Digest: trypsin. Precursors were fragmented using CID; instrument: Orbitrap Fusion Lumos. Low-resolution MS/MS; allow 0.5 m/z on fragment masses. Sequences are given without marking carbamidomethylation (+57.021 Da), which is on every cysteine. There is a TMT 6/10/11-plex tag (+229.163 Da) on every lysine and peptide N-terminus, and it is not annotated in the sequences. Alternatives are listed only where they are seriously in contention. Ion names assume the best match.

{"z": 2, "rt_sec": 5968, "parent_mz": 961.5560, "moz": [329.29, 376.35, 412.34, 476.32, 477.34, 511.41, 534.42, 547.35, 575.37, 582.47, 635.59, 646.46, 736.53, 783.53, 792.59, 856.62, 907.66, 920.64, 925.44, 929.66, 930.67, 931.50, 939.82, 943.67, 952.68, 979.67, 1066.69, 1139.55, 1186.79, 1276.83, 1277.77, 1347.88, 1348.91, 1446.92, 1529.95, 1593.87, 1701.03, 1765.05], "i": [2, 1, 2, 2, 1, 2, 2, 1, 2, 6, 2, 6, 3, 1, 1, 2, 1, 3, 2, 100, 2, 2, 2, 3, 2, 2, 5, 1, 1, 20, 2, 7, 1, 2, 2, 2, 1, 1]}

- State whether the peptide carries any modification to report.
  The answer is yes: oxidation on M2.

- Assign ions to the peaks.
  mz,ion
376.35,y1 +K
534.42,y3 +GT
736.53,y5 +TT
979.67,y8 +GSV
1066.69,y9 +S
1276.83,y11 +PI
1347.88,y12 +A
1593.87,y14 +M(ox)V
329.29,b1 +V
476.32,b2 +M(ox)
575.37,b3 +V
646.46,b4 +A
856.62,b6 +PI
943.67,b7 +S
1186.79,b10 +GSV
1529.95,b14-NH3
1277.77,y11 13C
1348.91,y12 13C

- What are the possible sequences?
  VM(ox)VAPISGSVTTGTK, probability 0.99

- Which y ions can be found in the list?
  y1, y3, y5, y8, y9, y11, y12 and y14.

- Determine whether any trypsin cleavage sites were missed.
  Zero.

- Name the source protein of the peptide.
  Nucleosome-remodeling factor subunit BPTF (BPTF, Q12830), residues 2075 to 2089.

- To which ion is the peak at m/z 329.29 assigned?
  Ion: b1. m/z: 329.29. Corresponds to the first residue (V), charge 1+.